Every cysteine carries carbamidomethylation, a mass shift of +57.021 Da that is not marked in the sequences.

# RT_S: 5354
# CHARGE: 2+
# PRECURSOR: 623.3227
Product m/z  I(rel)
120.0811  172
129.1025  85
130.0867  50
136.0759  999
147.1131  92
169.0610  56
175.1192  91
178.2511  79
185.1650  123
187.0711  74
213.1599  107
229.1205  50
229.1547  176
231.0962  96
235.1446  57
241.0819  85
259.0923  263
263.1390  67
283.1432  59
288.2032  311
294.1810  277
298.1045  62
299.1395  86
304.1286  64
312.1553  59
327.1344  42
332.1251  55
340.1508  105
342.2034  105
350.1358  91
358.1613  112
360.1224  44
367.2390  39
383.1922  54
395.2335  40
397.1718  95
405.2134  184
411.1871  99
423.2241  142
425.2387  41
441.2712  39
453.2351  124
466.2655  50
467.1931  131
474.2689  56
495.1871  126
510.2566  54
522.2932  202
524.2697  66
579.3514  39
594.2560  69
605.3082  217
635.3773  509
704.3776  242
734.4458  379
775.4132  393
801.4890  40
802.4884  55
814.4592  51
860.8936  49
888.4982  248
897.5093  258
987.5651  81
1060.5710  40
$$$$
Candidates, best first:
- EEVLAVMADLR (90%)
Mods: none
Elemental formula: C53H92N14O18S
Calculated mass: 1244.6435 Da
Precursor mass error: -10.1 ppm
Share of listed intensity explained: 31%
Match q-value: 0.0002
Measured neutral mass: 1244.631 Da
Stretches of unproven order: A8-D9
Ions assigned: y1 175.1192, a2 231.0962, b2-H2O 241.0819, b2 259.0923, y2 288.2032, b3-H2O 340.1508, EVL internal 342.2034, b3 358.1613, b4-H2O 453.2351, y4 474.2689, b5-H2O 524.2697, y5 605.3082, y6 704.3776, y7 775.4132, y8 888.4982, y9 987.5651

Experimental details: The sample was prepared from Moorella thermoacetica ATCC 39073. Proteomics of the Moorella thermoacetica-CdS photosynthetic biohybrid system, aiming to clarify electron transport, CO2 fixation and energy production. Experimental condition: strain: ATCC 39073. Proteins were proteolysed with trypsin. Note that the data were acquired on Orbitrap Fusion Lumos with HCD fragmentation.